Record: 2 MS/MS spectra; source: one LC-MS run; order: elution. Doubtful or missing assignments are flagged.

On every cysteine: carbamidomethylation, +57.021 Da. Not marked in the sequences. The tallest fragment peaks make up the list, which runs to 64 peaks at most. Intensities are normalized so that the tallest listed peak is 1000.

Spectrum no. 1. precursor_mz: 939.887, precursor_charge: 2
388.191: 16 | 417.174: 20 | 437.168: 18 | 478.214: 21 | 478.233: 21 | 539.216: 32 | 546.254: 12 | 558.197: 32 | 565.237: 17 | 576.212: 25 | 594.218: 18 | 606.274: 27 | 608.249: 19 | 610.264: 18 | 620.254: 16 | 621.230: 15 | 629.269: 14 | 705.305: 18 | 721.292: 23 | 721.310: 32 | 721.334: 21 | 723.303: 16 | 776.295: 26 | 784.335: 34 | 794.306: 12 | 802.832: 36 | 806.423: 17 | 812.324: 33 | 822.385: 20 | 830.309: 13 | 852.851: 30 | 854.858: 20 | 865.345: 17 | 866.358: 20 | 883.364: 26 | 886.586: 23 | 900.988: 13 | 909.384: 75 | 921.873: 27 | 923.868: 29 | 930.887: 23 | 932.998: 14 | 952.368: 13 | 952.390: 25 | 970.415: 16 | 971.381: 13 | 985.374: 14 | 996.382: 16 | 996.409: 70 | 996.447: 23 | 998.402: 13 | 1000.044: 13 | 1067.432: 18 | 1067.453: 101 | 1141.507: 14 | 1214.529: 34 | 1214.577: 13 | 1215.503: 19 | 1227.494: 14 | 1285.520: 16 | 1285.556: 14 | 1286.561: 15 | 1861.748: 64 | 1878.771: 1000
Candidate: ES[Phospho]KPAATTRS[Phospho]SGGGGGGGGK (outside chance); else ES[Phospho]KPAATTRSS[Phospho]GGGGGGGGK (outside chance)
Positional isomers that this scan does not fully resolve.
Peak assignments (first sequence): y8 at 546.254, b5-NH3 at 576.212, y14(2+) at 608.249, b8 at 866.358, precursor-H2O(2+) at 930.887, y12-NH3 at 996.382, y14 at 1215.503, y15 at 1286.561

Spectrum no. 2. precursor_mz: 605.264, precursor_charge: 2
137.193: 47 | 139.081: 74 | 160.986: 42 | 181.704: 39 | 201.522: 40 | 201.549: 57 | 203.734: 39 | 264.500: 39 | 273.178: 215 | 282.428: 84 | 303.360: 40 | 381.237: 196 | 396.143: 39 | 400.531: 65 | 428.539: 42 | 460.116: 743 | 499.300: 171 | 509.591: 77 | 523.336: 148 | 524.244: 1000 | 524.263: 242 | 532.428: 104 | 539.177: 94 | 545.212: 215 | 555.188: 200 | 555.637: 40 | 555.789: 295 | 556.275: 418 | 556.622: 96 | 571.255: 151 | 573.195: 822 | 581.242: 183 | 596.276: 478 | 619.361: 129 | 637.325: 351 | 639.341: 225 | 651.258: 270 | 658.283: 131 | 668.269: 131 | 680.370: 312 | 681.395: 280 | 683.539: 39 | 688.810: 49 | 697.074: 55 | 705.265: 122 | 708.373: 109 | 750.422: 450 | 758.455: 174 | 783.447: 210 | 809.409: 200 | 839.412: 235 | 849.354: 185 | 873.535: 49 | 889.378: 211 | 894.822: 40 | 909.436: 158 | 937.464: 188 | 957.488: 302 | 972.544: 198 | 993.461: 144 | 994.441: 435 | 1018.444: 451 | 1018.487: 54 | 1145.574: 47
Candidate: DTY[Phospho]LLYEGR (secure)
Calculated mass: 1208.5115 Da
Cleavages seen: 5 of 8
Protein: Translational activator of cytochrome c oxidase 1 (TACO1, Q9BSH4)
Species: Homo sapiens
Peak assignments: b3 at 460.116, y4 at 524.244, b4-H2O at 555.188, precursor-H3PO4(2+) at 556.275, internal-TY[Phospho]LL at 571.255, b4 at 573.195, y5 at 637.325, b5-H2O at 668.269, y6 at 750.422, b6 at 849.354, y7 at 993.461

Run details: Material from Homo sapiens was analysed. Sample details: strain: HEK293T; material: cell lysate; extract: TiO2 phosphopeptide enrichment. Digestion was done with trypsin.